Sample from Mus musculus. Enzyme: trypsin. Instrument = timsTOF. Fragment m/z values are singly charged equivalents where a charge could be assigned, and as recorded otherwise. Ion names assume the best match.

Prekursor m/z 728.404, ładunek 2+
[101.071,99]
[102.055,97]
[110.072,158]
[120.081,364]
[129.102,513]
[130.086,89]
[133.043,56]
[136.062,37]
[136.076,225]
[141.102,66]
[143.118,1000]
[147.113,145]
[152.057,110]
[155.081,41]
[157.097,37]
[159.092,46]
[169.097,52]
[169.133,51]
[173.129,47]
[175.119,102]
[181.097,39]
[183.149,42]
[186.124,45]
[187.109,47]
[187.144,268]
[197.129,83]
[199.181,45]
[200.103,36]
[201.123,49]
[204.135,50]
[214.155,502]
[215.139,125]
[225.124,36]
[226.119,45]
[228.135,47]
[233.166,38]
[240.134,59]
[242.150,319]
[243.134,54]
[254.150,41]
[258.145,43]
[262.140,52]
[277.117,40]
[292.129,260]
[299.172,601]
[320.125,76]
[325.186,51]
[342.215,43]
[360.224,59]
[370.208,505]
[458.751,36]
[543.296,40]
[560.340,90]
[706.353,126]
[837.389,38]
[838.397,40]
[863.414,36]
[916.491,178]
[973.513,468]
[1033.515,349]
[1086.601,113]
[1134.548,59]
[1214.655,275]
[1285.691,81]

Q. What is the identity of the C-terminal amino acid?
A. Lysine, written K.

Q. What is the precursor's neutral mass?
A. 1454.793 Da [(m/z − 1.00728) × 2].

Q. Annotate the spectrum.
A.
y1: 147.113
y3: 360.224
y5: 560.340
y8: 916.491
y8^2: 458.751
y9: 973.513
y10: 1086.601
y12: 1214.655
y13: 1285.691
b2: 242.150
b3: 299.172
b4: 370.208
y1-H2O: 129.102
y1-NH3: 130.086
y3-H2O: 342.215
a1: 143.118
a2: 214.155
GP internal: 155.081
VS-H2O internal: 169.097
SL-CO internal: 173.129
VS internal: 187.109
AGA internal: 200.103
SL internal: 201.123
LN internal: 228.135
imm(C(cam)): 133.043

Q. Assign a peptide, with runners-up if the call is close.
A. {"(+57.02)-IAGAIGPC(+57.02)VSLNVK": "90%"}